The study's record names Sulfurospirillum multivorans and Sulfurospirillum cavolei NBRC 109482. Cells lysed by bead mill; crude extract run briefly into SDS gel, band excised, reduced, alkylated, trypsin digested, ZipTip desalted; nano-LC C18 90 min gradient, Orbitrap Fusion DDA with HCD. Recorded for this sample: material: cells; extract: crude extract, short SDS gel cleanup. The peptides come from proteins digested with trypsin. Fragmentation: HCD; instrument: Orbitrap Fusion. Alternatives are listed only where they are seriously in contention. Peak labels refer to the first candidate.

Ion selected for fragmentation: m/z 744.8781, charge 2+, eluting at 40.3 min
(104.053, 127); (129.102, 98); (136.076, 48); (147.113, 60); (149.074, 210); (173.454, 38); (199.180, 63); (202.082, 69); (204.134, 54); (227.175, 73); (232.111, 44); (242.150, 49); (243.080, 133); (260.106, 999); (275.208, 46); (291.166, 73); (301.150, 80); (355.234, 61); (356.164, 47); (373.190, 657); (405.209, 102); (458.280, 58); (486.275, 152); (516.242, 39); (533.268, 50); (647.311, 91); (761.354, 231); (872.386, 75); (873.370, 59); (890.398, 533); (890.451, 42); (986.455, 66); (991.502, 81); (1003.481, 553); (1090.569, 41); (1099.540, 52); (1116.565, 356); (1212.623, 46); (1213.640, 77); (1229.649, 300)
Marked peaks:
immonium M	104.053
y1-H2O	129.102
y1	147.113
int. LL-CO	199.180
int. NS	202.082
y2	204.134
int. LL	227.175
a2	232.111
int. QL	242.150
b2-NH3	243.080
b2	260.106
y3	291.166
int. QLL	355.234
b3-NH3	356.164
b3	373.190
y4	405.209
a4	458.280
b4	486.275
y5-NH3	516.242
y5	533.268
y6	647.311
y7	761.354
y8-H2O	872.386
y8-NH3	873.370
y8	890.398
y9-NH3	986.455
y9	1003.481
y10-NH3	1099.540
y10	1116.565
y11-NH3	1212.623
y11	1229.649
Putative IDs:
* MQLLIENNQNSGK 0.99
Formula: C61H105N19O22S
Theoretical neutral mass: 1487.7402 Da
Precursor mass error: +1.0 ppm
Matched intensity: 89%
Backbone bonds with an ion: 11 of 12
Protein match: Diguanylate cyclase (SMUL_2727, A0AA86DZ46)
Protein's organism: Sulfurospirillum multivorans